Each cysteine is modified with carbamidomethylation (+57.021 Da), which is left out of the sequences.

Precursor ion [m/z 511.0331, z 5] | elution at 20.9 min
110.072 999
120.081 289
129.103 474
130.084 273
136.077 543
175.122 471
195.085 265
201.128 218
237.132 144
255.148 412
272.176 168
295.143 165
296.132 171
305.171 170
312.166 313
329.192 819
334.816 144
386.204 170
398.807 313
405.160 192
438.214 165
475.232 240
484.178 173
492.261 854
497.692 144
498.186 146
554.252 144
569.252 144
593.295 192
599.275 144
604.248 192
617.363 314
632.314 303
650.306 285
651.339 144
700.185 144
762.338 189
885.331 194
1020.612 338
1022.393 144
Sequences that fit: {"KGHDDCGDHLAHSSDGLVGTYGPR": 0.90}
Chemical formula: C105H159N35O38S
Error: -0.6 ppm
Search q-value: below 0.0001
Protein: CUB domain-containing protein (LOC103351441, A0A5F9C668)
Protein positions: 426-449
Taxon: Oryctolagus cuniculus
Precursor neutral mass: 2550.129 Da
Residues whose order the peaks leave open: K1-D4, D5-D8, L10-T20
Peak identities:
imm. H	110.072
y4	492.261
y3	329.192
imm. Y	136.077
y1	175.122
y2-17	255.148
y3-17	312.166
y6-18	632.314
y4-17	475.232
b8	885.331
b3-18	305.171
y2	272.176
b4	438.214
b9	1022.393

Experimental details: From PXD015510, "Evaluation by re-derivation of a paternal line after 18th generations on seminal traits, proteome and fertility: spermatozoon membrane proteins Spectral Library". The material is from Oryctolagus cuniculus cuniculus. The sample: strain: paternal line R; material: spermatozoa. Peptides were produced with trypsin as the protease. The mass spectrometer was TripleTOF 5600.